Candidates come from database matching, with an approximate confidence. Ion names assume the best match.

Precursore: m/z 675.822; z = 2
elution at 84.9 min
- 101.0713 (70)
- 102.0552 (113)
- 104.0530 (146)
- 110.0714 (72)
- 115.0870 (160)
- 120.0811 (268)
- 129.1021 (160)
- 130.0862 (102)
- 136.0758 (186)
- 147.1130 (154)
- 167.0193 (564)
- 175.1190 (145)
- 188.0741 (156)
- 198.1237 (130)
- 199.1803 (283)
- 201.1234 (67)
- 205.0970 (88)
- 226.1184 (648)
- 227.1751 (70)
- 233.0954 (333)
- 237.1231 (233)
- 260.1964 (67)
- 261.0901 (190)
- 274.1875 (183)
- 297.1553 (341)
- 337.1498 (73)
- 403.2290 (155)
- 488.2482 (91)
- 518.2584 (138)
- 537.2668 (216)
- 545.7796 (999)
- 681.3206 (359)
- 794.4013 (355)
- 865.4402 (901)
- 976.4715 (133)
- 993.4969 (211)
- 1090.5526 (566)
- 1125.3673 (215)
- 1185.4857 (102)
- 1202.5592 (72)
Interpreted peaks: 175.1190 = y1+, 274.1875 = y2+, 403.2290 = y3+, 518.2584 = y4+, 681.3206 = y5+, 794.4013 = y6+, 865.4402 = y7+, 993.4969 = y8+, 1090.5526 = y9+, 545.7796 = y9++, 261.0901 = b2+, 976.4715 = y8-NH3+, 488.2482 = y8-H2O++, 537.2668 = y9-NH3++, 1202.5592 = y10-NH3+, 233.0954 = a2+, 198.1237 = int PQ-CO, 226.1184 = int PQ, 297.1553 = int PQA, 101.0713 = Q immonium, 102.0552 = E immonium, 104.0530 = M immonium, 136.0758 = Y immonium
Match: MEPQALYDEVR (0.99)
Calculated mass: 1349.6286 Da | Matched intensity: 70% | From protein: Structural maintenance of chromosomes flexible hinge domain-containing protein 1 (SMCHD1, A6NHR9) | Residues: 652-662 | Species: Homo sapiens | Neutral mass: 1349.629 Da | Residues whose order the peaks leave open: M1-E2

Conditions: In terms of species, the sample is from Homo sapiens. Experimental condition: method: Q Exactive, LC-MS/MS. Tandem mass spectra were obtained by HCD.